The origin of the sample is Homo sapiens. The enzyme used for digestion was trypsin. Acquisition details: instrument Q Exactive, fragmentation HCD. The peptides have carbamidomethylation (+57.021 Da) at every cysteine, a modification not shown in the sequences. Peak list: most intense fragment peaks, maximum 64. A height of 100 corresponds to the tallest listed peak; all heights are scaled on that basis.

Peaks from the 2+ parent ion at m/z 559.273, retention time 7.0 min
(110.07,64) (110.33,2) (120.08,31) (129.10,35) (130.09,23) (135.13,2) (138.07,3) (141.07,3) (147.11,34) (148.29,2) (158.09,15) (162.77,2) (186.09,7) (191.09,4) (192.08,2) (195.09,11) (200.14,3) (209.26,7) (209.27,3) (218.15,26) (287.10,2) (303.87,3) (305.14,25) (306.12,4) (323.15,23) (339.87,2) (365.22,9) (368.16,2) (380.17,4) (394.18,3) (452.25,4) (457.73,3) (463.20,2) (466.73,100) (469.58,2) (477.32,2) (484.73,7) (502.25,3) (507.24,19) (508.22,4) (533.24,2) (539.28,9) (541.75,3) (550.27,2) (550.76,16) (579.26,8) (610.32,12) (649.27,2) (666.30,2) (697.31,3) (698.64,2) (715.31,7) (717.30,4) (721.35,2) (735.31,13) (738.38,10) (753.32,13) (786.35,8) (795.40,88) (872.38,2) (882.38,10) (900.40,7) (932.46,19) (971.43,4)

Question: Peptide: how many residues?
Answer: Number of residues: 11.

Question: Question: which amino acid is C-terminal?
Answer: K (lysine).

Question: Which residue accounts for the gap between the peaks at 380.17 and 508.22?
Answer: Gap of 128.05 observed, consistent with residue mass 128.06 for glutamine (Q).

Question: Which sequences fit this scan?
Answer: NAHGQASSFAK, probability 0.99

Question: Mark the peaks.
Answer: y1 (147.11); y2 (218.15); y3 (365.22); y4 (452.25); y5 (539.28); y6 (610.32); y7 (738.38); y8 (795.40); y9 (932.46); y9^2 (466.73); y10^2 (502.25); b2 (186.09); b3 (323.15); b4 (380.17); b5 (508.22); b6 (579.26); b7 (666.30); b8 (753.32); b9 (900.40); b10 (971.43); y1-H2O (129.10); y1-NH3 (130.09); y2-H2O (200.14); y7-NH3 (721.35); y9-H2O^2 (457.73); b3-H2O (305.14); b3-NH3 (306.12); b8-H2O (735.31); b8-H2O^2 (368.16); b9-H2O (882.38); a2 (158.09); parent-H2O^2 (550.27); parent-NH3^2 (550.76); HG internal (195.09); AHGQ internal (394.18); imm. H (110.07); imm. F (120.08)

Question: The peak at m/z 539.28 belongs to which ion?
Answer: Assignment for m/z 539.28: y5, i.e. the last 5 residues (SSFAK), charge 1+.

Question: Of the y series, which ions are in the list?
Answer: y1, y2, y3, y4, y5, y6, y7, y8, y9 and y10.

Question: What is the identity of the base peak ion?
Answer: It is y9^2 at m/z 466.73: the last 9 residues (HGQASSFAK), charge 2+.